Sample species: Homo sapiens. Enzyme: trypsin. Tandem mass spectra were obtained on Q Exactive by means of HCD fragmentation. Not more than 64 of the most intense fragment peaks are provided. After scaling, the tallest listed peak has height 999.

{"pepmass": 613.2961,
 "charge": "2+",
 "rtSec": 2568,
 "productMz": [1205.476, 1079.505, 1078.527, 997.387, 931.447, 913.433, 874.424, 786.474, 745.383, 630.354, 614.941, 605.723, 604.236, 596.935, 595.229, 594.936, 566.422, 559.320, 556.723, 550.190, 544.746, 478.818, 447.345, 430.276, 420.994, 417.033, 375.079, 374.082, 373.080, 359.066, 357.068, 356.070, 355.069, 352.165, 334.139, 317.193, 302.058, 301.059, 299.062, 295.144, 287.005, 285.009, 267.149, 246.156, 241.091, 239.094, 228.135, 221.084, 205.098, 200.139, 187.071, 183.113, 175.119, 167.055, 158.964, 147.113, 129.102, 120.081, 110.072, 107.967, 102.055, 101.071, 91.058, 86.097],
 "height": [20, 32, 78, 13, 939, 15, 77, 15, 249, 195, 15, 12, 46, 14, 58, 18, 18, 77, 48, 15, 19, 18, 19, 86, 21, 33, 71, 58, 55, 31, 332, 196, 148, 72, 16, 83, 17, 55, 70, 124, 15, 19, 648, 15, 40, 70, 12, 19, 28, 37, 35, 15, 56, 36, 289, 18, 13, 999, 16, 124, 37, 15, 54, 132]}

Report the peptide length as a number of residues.
It contains 11 residues.

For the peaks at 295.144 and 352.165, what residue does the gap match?
The gap equals 57.021 and corresponds to glycine (G), which has a residue mass of 57.021.

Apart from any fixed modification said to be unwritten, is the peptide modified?
None to report.

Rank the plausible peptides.
- FFGEDAEIAAR (secure, 99%)

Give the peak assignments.
86.097 immonium L/I; 102.055 immonium E; 120.081 immonium F; 175.119 y1; 187.071 internal GE; 205.098 internal FG; 246.156 y2; 267.149 a2; 295.144 b2; 317.193 y3; 334.139 internal FGE; 352.165 b3; 430.276 y4; 559.320 y5; 630.354 y6; 745.383 y7; 874.424 y8; 913.433 y9-H2O; 931.447 y9